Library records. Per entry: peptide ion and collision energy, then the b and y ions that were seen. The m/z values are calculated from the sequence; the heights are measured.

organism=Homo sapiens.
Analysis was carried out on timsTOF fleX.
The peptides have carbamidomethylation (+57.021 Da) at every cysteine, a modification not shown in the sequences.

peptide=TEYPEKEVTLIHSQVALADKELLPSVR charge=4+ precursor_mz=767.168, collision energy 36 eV
769.949	16	y14++
813.465	92	y15++
877.952	16	b15++
913.470	87	b16++
938.536	79	y17++
941.578	43	y8
970.012	100	b17++
1056.605	87	y9
1063.044	90	b19++
1127.092	74	b20++
1127.642	69	y10
1159.658	23	y21++
1191.613	43	b21++

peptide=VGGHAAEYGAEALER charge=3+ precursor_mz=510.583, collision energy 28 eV
688.362	75	y6
745.384	12	y7
842.379	47	b9
908.447	86	y8
913.416	33	b10
1037.490	29	y9
1042.459	100	b11
1113.496	28	b12

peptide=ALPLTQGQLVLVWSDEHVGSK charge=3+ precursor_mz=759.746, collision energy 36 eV
858.395	71	y8
941.987	77	y17++
998.529	31	y18++
1021.604	14	b10
1044.474	66	y9
1047.055	100	y19++
1143.543	19	y10
1256.627	33	y11

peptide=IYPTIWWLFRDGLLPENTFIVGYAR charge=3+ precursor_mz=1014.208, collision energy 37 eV
831.446	74	b13++
887.988	72	b14++
926.509	26	y8
984.521	100	y17++
1266.648	59	y11

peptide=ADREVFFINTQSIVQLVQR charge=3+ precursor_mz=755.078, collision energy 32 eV
855.541	24	y7
865.420	27	b7
931.494	100	b16++
942.573	54	y8
978.504	55	b8
1070.632	55	y9
1092.547	15	b9
1171.679	32	y10

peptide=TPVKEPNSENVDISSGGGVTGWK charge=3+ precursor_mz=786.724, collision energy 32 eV
753.365	36	y15++
761.394	19	y8
827.900	23	b16++
848.426	22	y9
853.441	16	b8
902.429	24	y18++
934.455	23	b19++
935.458	100	y10
966.950	7	y19++
982.484	20	b9
984.979	20	b20++
1013.490	9	b21++
1048.542	31	y11
1096.527	21	b10
1106.529	21	b22++
1163.569	28	y12
1195.595	5	b11

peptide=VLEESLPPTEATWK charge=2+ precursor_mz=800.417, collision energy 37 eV
832.420	89	y7
929.473	100	y8
966.514	77	b9
1042.557	82	y9
1095.557	36	b10
1129.589	61	y10
1267.642	61	b12